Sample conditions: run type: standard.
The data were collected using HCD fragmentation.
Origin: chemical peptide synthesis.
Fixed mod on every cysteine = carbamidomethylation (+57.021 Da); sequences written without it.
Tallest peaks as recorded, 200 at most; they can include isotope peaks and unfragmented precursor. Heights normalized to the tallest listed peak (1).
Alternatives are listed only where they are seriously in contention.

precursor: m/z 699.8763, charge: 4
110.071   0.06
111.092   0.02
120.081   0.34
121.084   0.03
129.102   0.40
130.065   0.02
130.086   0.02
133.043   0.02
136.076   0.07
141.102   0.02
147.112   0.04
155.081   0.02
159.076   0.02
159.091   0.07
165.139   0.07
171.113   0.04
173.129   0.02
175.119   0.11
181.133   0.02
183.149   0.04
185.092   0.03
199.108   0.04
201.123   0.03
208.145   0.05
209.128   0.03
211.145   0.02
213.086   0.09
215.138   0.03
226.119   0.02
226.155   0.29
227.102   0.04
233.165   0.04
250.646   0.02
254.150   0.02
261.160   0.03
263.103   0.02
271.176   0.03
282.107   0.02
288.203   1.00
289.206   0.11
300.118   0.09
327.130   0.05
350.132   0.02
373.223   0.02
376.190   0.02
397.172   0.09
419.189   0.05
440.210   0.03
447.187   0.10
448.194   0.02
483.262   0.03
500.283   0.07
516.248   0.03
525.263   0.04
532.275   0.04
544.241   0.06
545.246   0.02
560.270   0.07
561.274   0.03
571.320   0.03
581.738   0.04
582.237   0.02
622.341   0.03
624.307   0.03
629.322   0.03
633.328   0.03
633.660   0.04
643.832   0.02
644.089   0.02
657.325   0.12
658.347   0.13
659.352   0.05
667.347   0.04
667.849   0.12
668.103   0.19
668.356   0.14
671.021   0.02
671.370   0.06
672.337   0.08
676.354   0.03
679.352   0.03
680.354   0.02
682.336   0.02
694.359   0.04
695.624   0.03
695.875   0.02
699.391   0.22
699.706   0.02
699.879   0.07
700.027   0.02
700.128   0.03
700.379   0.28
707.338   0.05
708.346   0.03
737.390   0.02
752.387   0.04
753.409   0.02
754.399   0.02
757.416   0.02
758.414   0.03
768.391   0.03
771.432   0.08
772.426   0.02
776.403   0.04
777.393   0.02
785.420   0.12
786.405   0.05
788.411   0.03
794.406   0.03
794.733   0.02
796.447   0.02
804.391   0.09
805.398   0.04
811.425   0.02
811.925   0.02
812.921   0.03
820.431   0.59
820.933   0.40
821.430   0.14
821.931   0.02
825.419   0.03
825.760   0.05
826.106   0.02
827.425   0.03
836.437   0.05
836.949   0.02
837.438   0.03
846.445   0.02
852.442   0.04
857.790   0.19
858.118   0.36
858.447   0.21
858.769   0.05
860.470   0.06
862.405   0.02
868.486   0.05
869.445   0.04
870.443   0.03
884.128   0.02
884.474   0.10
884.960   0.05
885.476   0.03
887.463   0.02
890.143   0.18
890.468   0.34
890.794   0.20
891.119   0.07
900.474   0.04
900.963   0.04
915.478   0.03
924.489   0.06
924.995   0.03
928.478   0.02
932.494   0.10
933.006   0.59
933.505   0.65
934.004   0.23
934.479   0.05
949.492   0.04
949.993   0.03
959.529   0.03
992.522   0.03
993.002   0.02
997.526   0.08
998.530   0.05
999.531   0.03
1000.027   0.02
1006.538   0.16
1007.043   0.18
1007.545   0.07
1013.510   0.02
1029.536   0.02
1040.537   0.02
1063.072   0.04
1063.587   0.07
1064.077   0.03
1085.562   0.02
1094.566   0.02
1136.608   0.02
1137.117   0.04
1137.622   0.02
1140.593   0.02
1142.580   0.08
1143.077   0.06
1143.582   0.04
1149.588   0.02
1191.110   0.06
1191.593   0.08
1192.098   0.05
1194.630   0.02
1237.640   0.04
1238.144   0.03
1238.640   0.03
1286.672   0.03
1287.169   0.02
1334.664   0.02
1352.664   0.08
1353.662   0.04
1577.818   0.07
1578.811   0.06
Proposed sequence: KPPSDFLFPKPNRFQPELSAPDLR, very strong, 99%
Mods: none
Elemental formula: C130H198N34O35
Share of listed intensity explained: 65%
Fragment annotation: 175.119 y1+ | 288.203 y2+ | 500.283 y4+ | 250.646 y4++ | 571.320 y5+ | 658.347 y6+ | 771.432 y7+ | 900.474 y8+ | 997.526 y9+ | 820.431 y14++ | 884.474 y15++ | 933.006 y16++ | 622.341 y16+++ | 1006.538 y17++ | 671.370 y17+++ | 1063.072 y18++ | 1136.608 y19++ | 1237.640 y21++ | 825.419 y21+++ | 857.790 y22+++ | 890.143 y23+++ | 667.849 y23++++ | 226.155 b2+ | 525.263 b5+ | 672.337 b6+ | 785.420 b7+ | 932.494 b8+ | 1029.536 b9+ | 836.437 b14++ | 271.176 y2-NH3+ | 483.262 y4-NH3+ | 754.399 y7-NH3+ | 811.425 y14-H2O++ | 924.489 y16-NH3++ | 208.145 b2-H2O+ | 209.128 b2-NH3+ | 768.391 b7-NH3+ | 915.478 b8-NH3+ | 1140.593 b10-NH3+ | 676.354 b12-NH3++ | 695.624 parent-NH3++++ | 699.879 parent++++ | 159.076 int(SA) | 173.129 int(LS-CO) | 185.092 int(PS) | 199.108 int(PE-CO) | 201.123 int(LS) | 213.086 int(PD) | 226.119 int(QP) | 227.102 int(PE) | 233.165 int(FL-CO) | 261.160 int(FL) | 263.103 int(DF) | 282.107 int(PSD-H2O) | 300.118 int(PSD) | 350.132 int(SDF) | 373.223 int(FPK) | 397.172 int(PPSD) | 447.187 int(PSDF) | 544.241 int(PPSDF) | 560.270 int(PSDFL) | 657.325 int(PPSDFL) | 707.338 int(PSDFLF) | 120.081 Imm-F | 121.084 Imm-F iso1 | 289.206 y2+ iso1 | 448.194 int(PSDF) iso1 | 545.246 int(PPSDF) iso1 | 561.274 int(PSDFL) iso1 | 659.352 y6+ iso1 | 668.103 y23++++ iso1 | 668.356 y23++++ iso2 | 695.875 parent-NH3++++ iso1 | 700.128 parent++++ iso1 | 708.346 int(PSDFLF) iso1 | 811.925 y14-H2O++ iso1 | 820.933 y14++ iso1 | 821.430 y14++ iso2 | 821.931 y14++ iso3 | 825.760 y21+++ iso1 | 858.118 y22+++ iso1 | 858.447 y22+++ iso2 | 924.995 y16-NH3++ iso1 | 933.505 y16++ iso1 | 934.004 y16++ iso2 | 998.530 y9+ iso1 | 999.531 y9+ iso2 | 1007.043 y17++ iso1 | 1007.545 y17++ iso2 | 1137.117 y19++ iso1 | 1137.622 y19++ iso2 | 1238.144 y21++ iso1 | 1238.640 y21++ iso2